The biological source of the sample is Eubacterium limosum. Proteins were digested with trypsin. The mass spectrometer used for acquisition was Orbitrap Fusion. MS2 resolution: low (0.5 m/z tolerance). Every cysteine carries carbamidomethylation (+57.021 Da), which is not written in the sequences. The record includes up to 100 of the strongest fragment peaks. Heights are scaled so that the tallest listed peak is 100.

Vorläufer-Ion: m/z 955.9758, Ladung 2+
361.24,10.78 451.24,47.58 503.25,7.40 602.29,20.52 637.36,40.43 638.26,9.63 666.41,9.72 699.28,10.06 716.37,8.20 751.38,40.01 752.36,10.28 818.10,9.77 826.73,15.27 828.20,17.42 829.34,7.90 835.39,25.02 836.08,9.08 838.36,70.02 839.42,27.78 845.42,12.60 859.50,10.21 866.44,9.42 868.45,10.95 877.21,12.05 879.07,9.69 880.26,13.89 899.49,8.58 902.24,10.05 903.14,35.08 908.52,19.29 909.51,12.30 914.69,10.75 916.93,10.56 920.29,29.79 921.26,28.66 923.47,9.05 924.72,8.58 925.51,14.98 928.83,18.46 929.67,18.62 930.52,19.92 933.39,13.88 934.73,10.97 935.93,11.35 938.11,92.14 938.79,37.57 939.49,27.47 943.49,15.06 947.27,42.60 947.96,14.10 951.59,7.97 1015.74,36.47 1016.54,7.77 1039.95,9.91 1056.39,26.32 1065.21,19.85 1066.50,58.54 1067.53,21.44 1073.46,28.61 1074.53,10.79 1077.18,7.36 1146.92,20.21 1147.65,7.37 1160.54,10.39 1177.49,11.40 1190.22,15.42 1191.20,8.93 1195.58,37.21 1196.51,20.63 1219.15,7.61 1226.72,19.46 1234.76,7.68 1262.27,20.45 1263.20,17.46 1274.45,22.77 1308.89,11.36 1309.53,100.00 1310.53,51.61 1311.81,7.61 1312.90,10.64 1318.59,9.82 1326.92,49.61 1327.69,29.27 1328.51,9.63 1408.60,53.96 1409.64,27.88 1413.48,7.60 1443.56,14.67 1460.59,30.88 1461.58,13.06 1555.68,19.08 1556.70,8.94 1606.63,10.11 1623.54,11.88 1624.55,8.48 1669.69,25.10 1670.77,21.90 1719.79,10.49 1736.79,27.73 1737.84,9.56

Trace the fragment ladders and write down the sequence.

In neutral form, the 2+ precursor at m/z 955.9758 has a mass of 1909.937 Da.

y ladder, starting at 19.018 for water plus a proton, read from the C-terminus:
y ion 451.24: +432.22 = a gap that this step does not resolve
y ion 637.36: +186.12 = W
y ion 751.38: +114.02 = N
y ion 838.36: +86.98 = S
y ion 951.59: +113.23 = L/I
y ion 1066.50: +114.91 = D
y ion 1195.58: +129.08 = E
y ion 1309.53: +113.95 = N
y ion 1408.60: +99.07 = V
y ion 1555.68: +147.08 = F
y ion 1669.69: +114.01 = N
Beyond the last y ion, up to the whole peptide (MH+): 241.25 = a gap consistent with K/Q + L/I

With a proton (1.007) as the starting point, the b ladder from the N-terminus reads:
b ion 503.25: +502.24 = a gap that this step does not resolve
b ion 602.29: +99.04 = V
b ion 716.37: +114.08 = N
b ion 845.42: +129.05 = E
b ion 1073.46: +228.04 = a gap consistent with D + L/I, or E + V, or M + P, or N + N
b ion 1160.54: +87.08 = S
b ion 1274.45: +113.91 = N
b ion 1460.59: +186.14 = W
b ion 1736.79: +276.20 = a gap consistent with E + F, or E + M(+15.99), or L/I + Y
Delta (MH+ - H2O - last b): 156.14 = R

Together the steps give [241.25 Da]NFVNEDLSNW[276.20 Da]R, with each open stretch written as its mass. Read L as L or I.

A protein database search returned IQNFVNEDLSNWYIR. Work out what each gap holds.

- IQ: calculated 241.143, observed 241.25
- YI: calculated 276.147, observed 276.20
Its calculated mass is 1909.932 Da, and the precursor gives 1909.937.

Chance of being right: 99%
Peak assignments: 451.24 y3; 503.25 b4; 602.29 b5; 637.36 y4; 638.26 y4 13C; 699.28 b6-NH3; 716.37 b6; 751.38 y5; 752.36 y5 13C; 835.39 y13++; 838.36 y6; 839.42 y6 13C; 845.42 b7; 899.49 y14++; 947.27 prec-H2O++; 951.59 y7; 1056.39 b9-NH3; 1066.50 y8; 1067.53 y8 13C; 1073.46 b9; 1074.53 b9 13C; 1160.54 b10; 1177.49 y9-H2O; 1195.58 y9; 1196.51 y9 13C; 1274.45 b11; 1309.53 y10; 1310.53 y10 13C; 1408.60 y11; 1409.64 y11 13C; 1443.56 b12-NH3; 1460.59 b12; 1461.58 b12 13C; 1555.68 y12; 1556.70 y12 13C; 1606.63 b13-NH3; 1669.69 y13; 1670.77 y13 13C; 1719.79 b14-NH3; 1736.79 b14; 1737.84 b14 13C